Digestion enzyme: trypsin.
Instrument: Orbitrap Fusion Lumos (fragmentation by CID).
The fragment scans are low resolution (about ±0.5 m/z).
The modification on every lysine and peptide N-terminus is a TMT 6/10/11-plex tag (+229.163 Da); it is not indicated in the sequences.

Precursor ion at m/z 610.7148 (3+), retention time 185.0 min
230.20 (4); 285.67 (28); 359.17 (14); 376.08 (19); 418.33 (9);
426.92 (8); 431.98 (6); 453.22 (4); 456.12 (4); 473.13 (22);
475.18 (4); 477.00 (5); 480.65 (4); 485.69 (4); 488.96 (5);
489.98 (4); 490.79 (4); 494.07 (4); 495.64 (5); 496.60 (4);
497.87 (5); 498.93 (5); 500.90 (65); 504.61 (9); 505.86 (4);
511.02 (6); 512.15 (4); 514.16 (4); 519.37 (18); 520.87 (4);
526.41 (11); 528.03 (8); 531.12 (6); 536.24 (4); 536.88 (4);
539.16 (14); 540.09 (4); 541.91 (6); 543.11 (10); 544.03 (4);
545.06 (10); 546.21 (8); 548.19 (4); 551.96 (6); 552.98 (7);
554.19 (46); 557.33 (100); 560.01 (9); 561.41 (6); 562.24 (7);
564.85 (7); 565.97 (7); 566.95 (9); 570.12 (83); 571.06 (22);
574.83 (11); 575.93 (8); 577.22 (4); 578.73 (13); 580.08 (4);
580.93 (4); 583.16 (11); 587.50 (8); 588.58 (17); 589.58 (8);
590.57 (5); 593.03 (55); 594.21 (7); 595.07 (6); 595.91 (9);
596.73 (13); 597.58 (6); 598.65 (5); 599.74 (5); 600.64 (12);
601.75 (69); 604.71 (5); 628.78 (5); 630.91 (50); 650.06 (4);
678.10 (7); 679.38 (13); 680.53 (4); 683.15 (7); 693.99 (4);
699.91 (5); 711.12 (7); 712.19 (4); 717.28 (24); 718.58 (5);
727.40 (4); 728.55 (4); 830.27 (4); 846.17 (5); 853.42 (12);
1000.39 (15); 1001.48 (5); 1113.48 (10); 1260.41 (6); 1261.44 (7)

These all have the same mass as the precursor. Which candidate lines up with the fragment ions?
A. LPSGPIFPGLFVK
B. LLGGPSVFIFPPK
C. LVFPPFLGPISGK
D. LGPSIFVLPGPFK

LLGGPSVFIFPPK, choice B.

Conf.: 0.95
Annotated peaks:
285.67 y3++ or b4++
359.17 y4++ or y1-NH3
376.08 y1
418.33 b7-H2O++
473.13 y2
500.90 b8++
539.16 y7++
557.33 b9++
570.12 y3 or b4
630.91 y9++ or b10++
679.38 b11++
717.28 y4
830.27 y5
853.42 b7
1000.39 b8
1001.48 b8 13C
1113.48 b9